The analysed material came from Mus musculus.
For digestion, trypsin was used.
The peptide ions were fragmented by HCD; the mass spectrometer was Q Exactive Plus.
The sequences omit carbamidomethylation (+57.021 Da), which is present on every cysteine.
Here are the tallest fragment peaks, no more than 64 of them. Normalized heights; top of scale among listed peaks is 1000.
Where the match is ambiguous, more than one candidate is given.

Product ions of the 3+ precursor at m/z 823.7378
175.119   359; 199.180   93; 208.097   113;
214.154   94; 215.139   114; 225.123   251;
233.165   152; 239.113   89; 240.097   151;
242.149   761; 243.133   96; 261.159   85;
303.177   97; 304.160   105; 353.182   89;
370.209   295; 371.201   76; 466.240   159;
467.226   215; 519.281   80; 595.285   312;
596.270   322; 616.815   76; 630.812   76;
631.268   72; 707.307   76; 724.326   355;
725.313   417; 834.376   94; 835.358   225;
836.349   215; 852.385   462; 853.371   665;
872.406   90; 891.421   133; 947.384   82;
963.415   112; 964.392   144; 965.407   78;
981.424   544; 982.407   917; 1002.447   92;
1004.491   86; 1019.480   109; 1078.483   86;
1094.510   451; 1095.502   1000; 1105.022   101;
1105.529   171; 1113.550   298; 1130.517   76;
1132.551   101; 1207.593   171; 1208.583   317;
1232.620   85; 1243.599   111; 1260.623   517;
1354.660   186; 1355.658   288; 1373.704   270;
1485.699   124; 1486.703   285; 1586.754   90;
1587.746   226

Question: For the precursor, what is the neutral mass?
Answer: Multiplying (m/z − 1.00728) by 3 gives a neutral mass of 2468.192 Da.

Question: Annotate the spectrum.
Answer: 175.119 is y1 +R, 303.177 is y2 +Q, 466.240 is y3 +Y, 595.285 is y4 +E, 724.326 is y5 +E, 852.385 is y6 +Q, 981.424 is y7 +E, 1094.510 is y8 +L, 242.149 is b2 +LQ, 370.209 is b3 +Q, 834.376 is y6-H2O, 835.358 is y6-NH3, 963.415 is y7-H2O, 964.392 is y7-NH3, 1105.529 is y17-H2O++, 225.123 is b2-NH3, 353.182 is b3-NH3, 214.154 is a2

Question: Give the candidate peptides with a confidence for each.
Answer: {"LQQLFNHTM[+15.9949]FVLEQEEYQR": "99%"}

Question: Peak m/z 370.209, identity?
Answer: Ion b3 is the peak at m/z 370.209: the first 3 residues (LQQ), charge 1+.

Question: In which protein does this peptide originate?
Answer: Myosin-14 (Myh14, Q6URW6), residues 506 to 524.